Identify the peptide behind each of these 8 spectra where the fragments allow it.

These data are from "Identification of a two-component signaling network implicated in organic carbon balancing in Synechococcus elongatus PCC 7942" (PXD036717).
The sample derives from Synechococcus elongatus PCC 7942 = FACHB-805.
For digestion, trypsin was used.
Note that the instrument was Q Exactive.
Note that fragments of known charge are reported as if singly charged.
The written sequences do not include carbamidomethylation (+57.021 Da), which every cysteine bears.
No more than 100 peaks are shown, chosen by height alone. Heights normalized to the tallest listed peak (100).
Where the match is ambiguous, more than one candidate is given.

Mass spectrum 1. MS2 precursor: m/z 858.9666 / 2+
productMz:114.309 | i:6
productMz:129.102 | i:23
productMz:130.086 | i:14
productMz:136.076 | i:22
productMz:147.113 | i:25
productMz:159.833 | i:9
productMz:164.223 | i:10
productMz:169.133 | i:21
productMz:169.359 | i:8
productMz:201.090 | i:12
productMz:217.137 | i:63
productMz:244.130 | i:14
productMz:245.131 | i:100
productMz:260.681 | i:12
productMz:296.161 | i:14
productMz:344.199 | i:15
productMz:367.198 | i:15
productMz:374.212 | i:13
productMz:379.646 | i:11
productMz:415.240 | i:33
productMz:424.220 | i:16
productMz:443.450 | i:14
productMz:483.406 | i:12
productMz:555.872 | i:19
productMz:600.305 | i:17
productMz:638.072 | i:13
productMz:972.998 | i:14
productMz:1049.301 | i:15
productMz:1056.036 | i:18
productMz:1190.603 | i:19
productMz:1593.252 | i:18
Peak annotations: y1 (147.113) | b2 (245.131) | b3 (344.199) | b4 (415.240) | y1-H2O (129.102) | y1-NH3 (130.086) | a2 (217.137) | int DK (244.130)
Suggested sequence: IMVAIDKSEAAQEALK, 0.90
Chemical formula: C74H129N19O25S
Theoretical neutral mass: 1715.9128 Da
Precursor error: +3.4 ppm

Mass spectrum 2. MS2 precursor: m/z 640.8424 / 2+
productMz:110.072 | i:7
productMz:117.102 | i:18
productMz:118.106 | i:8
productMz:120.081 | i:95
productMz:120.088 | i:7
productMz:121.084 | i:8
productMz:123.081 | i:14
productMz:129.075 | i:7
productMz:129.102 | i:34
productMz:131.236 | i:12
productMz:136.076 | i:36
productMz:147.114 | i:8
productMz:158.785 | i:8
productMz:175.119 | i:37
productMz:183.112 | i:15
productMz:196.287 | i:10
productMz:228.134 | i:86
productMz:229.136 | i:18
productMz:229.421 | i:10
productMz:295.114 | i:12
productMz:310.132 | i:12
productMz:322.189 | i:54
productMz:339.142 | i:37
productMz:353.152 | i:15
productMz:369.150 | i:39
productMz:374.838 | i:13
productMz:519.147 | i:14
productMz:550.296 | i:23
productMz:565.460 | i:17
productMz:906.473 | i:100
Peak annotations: y1 (175.119) | y2 (322.189) | y4 (550.296) | y8 (906.473) | b3 (228.134) | immonium F (120.081) | immonium F iso1 (121.084) | b3 iso1 (229.136)
Suggested sequence: GGLFGGNKVEFR, 0.90
Chemical formula: C58H89N17O16
Theoretical neutral mass: 1279.6673 Da
Precursor error: +2.3 ppm

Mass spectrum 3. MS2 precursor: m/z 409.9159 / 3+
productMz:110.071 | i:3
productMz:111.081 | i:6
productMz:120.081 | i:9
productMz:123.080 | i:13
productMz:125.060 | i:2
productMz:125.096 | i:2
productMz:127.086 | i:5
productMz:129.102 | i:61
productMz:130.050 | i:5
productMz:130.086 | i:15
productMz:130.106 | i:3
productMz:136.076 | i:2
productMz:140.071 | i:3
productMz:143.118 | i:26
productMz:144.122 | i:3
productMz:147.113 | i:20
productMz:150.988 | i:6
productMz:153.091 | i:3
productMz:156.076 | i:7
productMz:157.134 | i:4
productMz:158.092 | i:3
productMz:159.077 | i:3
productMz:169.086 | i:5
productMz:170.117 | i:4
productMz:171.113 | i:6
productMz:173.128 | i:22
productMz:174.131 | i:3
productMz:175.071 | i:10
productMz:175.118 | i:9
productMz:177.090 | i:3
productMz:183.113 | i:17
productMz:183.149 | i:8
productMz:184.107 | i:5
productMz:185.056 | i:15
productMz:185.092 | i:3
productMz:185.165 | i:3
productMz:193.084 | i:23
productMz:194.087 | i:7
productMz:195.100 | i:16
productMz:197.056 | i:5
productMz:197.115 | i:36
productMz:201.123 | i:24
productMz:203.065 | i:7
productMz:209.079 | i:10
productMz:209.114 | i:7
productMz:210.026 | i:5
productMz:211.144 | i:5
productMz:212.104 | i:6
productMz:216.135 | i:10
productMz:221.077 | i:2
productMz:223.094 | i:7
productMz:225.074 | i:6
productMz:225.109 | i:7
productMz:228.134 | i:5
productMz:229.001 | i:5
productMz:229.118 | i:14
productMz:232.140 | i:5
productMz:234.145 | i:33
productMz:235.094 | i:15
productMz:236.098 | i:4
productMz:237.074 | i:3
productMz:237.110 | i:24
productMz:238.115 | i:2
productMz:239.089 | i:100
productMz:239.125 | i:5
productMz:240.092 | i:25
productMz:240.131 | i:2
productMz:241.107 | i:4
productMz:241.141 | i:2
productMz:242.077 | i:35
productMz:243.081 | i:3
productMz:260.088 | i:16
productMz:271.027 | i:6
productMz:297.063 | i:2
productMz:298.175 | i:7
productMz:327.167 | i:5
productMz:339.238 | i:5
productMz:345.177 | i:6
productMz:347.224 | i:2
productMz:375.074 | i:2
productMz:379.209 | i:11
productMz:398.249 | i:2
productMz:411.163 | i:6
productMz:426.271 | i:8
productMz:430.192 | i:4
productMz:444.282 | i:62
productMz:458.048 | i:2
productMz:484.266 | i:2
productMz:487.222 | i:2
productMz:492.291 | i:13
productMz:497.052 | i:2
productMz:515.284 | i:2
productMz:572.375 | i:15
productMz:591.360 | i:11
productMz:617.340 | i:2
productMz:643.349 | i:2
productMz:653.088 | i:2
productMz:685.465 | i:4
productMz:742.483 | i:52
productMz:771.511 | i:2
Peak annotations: y1 (147.113) | y2 (234.145) | y4 (444.282) | y5 (572.375) | y6 (685.465) | y7 (742.483) | b2 (229.118) | y1-H2O (129.102) | y1-NH3 (130.086) | y2-H2O (216.135) | y4-H2O (426.271) | a2 (201.123) | int GIG (228.134) | int DSG-H2O (242.077) | int DSG (260.088) | int PIS (298.175) | int IKP (339.238) | y1-H2O iso1 (130.106) | int DSG-H2O iso1 (243.081)
Suggested sequence: LDSGIGIKPISK, 0.99
Chemical formula: C55H98N14O17
Theoretical neutral mass: 1226.7234 Da
Precursor error: +2.0 ppm

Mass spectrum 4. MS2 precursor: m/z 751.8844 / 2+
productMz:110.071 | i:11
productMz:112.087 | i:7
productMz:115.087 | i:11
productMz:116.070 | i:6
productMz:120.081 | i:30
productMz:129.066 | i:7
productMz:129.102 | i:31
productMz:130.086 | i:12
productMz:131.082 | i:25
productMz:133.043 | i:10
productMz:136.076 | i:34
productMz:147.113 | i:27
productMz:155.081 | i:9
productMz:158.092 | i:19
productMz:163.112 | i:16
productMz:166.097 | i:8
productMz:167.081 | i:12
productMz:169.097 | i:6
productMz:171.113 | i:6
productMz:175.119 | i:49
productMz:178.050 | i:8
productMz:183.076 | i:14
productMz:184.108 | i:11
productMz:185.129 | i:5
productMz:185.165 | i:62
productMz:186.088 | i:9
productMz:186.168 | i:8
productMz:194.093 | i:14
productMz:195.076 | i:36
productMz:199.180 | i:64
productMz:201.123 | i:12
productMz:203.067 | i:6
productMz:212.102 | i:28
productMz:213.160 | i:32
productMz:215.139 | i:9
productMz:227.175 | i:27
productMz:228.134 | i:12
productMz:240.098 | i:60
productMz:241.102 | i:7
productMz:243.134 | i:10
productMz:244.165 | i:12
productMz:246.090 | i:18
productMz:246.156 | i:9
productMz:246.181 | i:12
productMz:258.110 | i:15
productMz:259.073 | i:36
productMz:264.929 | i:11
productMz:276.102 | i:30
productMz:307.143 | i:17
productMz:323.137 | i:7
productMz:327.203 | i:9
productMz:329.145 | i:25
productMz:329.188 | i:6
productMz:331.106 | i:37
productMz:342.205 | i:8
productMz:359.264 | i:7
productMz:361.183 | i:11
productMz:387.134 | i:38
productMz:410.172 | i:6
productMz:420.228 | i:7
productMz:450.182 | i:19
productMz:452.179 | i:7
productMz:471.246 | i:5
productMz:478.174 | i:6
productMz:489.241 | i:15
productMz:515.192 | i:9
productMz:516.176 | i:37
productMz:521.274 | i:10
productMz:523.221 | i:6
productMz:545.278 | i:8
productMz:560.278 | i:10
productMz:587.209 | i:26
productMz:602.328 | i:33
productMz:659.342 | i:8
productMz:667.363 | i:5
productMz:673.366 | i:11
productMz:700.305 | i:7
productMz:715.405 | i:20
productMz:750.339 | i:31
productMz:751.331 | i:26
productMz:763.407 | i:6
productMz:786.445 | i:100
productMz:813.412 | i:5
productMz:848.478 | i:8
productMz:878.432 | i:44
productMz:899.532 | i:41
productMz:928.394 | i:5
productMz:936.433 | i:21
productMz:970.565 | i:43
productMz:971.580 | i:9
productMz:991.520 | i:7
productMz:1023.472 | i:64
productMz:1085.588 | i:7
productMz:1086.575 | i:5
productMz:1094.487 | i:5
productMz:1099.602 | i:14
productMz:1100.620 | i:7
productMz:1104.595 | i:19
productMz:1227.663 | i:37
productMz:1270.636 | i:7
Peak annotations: y1 (175.119) | y3 (361.183) | y4 (489.241) | y5 (602.328) | y6 (715.405) | y7 (786.445) | y8 (899.532) | y9 (970.565) | y10 (1099.602) | y11 (1227.663) | b2 (276.102) | y1-NH3 (158.092) | b2-CH4SO (212.102) | b2-NH3 (259.073) | b3-NH3 (387.134) | b4-H2O (515.192) | b4-NH3 (516.176) | b5-NH3 (587.209) | b6-NH3 (700.305) | int QEA (329.145) | immonium R-NH3 (112.087)
Suggested sequence: QM[Oxidation]QEAIALLQGER, 0.99
Chemical formula: C62H107N19O22S
Theoretical neutral mass: 1501.7559 Da
Precursor error: -1.1 ppm

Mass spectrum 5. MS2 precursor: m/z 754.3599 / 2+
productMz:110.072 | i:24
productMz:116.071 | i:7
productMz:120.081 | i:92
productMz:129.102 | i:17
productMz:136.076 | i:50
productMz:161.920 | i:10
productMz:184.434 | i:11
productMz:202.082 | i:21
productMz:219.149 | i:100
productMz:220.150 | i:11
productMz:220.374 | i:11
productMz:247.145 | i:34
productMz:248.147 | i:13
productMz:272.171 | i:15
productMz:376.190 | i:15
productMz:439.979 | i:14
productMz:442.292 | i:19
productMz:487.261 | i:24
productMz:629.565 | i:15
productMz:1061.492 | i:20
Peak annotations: y2 (272.171) | y5 (487.261) | y11 (1061.492) | b2 (247.145) | b3 (376.190) | a2 (219.149) | immonium F (120.081) | a2 iso1 (220.150) | b2 iso1 (248.147)
Suggested sequence: FVEAGPTGFDGGTPR, 0.90
Chemical formula: C67H98N18O22
Theoretical neutral mass: 1506.7103 Da
Precursor error: -3.4 ppm

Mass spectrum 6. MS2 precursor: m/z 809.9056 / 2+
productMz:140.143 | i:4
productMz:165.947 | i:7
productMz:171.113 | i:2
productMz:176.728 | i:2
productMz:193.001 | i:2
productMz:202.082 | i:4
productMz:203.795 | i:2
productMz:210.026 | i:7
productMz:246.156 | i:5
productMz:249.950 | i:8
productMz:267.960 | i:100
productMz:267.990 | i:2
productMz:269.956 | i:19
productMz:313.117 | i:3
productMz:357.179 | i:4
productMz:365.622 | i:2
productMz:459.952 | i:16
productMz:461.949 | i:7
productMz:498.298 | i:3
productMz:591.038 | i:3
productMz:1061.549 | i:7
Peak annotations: y2 (246.156) | y10 (1061.549) | b2 (202.082) | b3-H2O (313.117)
Suggested sequence: NSENIQSSLTVAEAR, 0.60; alternatively another sequence or form, 0.40

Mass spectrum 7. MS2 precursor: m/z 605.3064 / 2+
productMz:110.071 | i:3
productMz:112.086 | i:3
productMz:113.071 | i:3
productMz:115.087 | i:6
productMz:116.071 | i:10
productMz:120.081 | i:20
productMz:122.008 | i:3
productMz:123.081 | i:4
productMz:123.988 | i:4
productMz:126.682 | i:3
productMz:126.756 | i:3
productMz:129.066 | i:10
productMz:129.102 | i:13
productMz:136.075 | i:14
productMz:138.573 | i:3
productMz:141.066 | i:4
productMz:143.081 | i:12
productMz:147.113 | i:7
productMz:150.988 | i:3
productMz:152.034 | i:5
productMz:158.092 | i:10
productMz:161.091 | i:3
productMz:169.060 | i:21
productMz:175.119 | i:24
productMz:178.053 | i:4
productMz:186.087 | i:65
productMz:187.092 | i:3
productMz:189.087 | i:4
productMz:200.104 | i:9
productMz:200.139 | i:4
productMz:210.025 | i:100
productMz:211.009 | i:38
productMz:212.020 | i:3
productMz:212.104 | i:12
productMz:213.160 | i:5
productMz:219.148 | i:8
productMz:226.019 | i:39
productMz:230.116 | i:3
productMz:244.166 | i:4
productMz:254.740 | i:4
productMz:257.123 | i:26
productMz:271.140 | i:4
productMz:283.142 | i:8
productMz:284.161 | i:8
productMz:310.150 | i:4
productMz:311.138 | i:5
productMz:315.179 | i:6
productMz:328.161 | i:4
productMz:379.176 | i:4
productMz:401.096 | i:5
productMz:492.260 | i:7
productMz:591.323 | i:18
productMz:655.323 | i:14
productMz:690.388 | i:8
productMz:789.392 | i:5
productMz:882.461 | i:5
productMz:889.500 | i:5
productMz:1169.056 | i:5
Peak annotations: y1 (175.119) | y3 (379.176) | y4 (492.260) | y5 (655.323) | b2 (186.087) | b3 (257.123) | b4 (328.161) | y3-CH4SO (315.179) | y5-CH4SO (591.323) | y6-CH4SO (690.388) | b2-NH3 (169.060) | b4-H2O (310.150) | b4-NH3 (311.138) | a2 (158.092) | int QAA (271.140) | immonium R-NH3 (112.086) | immonium Y (136.075) | b2 iso1 (187.092)
Suggested sequence: GQAAQVYIGM[Oxidation]R, 0.99
Chemical formula: C51H84N16O16S
Theoretical neutral mass: 1208.5972 Da
Precursor error: +0.9 ppm
Protein match: Ferrochelatase (hemH, Q31S00)
Species: Synechococcus elongatus

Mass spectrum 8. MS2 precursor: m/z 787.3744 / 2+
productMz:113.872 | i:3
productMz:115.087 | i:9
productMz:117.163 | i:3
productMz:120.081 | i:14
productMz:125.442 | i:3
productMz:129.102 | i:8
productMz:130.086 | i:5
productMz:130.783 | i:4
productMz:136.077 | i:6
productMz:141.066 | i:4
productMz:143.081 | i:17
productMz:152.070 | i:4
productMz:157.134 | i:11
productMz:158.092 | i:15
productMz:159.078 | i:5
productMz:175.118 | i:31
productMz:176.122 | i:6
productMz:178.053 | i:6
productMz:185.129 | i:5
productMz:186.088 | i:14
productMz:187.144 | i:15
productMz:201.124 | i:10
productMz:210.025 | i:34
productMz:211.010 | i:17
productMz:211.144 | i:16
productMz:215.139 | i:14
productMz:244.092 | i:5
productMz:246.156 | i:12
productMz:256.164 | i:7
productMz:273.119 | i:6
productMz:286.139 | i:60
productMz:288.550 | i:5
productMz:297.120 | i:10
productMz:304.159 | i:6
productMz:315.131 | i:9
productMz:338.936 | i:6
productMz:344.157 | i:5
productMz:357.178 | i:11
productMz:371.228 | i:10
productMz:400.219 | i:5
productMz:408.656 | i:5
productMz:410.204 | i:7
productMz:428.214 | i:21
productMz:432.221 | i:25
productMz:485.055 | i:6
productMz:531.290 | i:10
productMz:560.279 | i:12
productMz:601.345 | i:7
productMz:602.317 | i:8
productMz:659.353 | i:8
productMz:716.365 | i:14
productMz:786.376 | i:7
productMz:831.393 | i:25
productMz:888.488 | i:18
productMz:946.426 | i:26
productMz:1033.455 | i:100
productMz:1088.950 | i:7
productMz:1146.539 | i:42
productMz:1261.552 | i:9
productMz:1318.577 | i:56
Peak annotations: y1 (175.118) | y2 (304.159) | y3 (432.221) | y4 (531.290) | y5 (602.317) | y6 (716.365) | y7 (831.393) | y8 (946.426) | y9 (1033.455) | y10 (1146.539) | y11 (1261.552) | y12 (1318.577) | b2 (143.081) | b3 (256.164) | b5 (428.214) | y1-NH3 (158.092) | b5-H2O (410.204) | a2 (115.087) | a5 (400.219) | int AI-CO (157.134) | int AI (185.129) | int NA (186.088) | int IS (201.124) | int IGD (286.139) | int VQE (357.178) | y1 iso1 (176.122)
Suggested sequence: AAIGDISDDNAVQER, 0.99
Chemical formula: C63H104N20O27
Theoretical neutral mass: 1572.7380 Da
Precursor error: -2.4 ppm